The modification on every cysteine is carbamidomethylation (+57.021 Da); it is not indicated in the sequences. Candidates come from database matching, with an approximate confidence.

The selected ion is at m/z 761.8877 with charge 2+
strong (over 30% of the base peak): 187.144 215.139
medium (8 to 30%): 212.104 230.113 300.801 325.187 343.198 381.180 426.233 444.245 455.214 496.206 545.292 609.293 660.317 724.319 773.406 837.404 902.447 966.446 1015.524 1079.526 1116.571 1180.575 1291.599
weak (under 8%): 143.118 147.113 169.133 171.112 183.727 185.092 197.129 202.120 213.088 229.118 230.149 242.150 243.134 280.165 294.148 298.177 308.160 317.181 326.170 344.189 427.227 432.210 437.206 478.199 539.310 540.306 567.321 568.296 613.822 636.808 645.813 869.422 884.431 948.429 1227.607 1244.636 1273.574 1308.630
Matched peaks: 147.113 (y1), 294.148 (y2), 381.180 (y3), 496.206 (y4), 609.293 (y5), 724.319 (y6), 837.404 (y7), 966.446 (y8), 1079.526 (y9), 1180.575 (y10), 1308.630 (y11), 215.139 (b2), 343.198 (b3), 444.245 (b4), 230.149 (y2-CH4SO), 317.181 (y3-CH4SO), 432.210 (y4-CH4SO), 478.199 (y4-H2O), 545.292 (y5-CH4SO), 660.317 (y6-CH4SO), 773.406 (y7-CH4SO), 902.447 (y8-CH4SO), 948.429 (y8-H2O), 1015.524 (y9-CH4SO), 1116.571 (y10-CH4SO), 1244.636 (y11-CH4SO), 1291.599 (y11-NH3), 645.813 (y11-H2O 2+), 197.129 (b2-H2O), 325.187 (b3-H2O), 326.170 (b3-NH3), 426.233 (b4-H2O), 540.306 (b5-NH3), 187.144 (a2), 202.120 (int. QT-CO), 212.104 (int. QT-H2O), 229.118 (int. ID), 230.113 (int. QT), 242.150 (int. LQ), 243.134 (int. LE)
Possible identities:
1) TLQTLEIDLDSM[Oxidation]K: almost certain
PTMs: oxidation on M12
Chemical formula: C64H111N15O25S
Monoisotopic mass: 1521.7596 Da
Explained intensity: 85%
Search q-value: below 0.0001
From protein: Keratin, type I cytoskeletal 18 (Krt18, Q5BJY9)
Neutral mass: 1521.761 Da
Residues the ladder does not order: T1-L2

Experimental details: This sample is of Rattus norvegicus origin. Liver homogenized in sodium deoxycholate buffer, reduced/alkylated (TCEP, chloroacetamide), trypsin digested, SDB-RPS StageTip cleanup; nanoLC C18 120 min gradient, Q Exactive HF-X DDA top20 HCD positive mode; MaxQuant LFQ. Recorded for this sample: strain: Sprague-Dawley; material: liver; treatment: disulfiram; dose: 100 mg/kg body weight; medium: standard diet; time: 12 weeks. The sample was digested using trypsin. Ion dissociation was performed by HCD.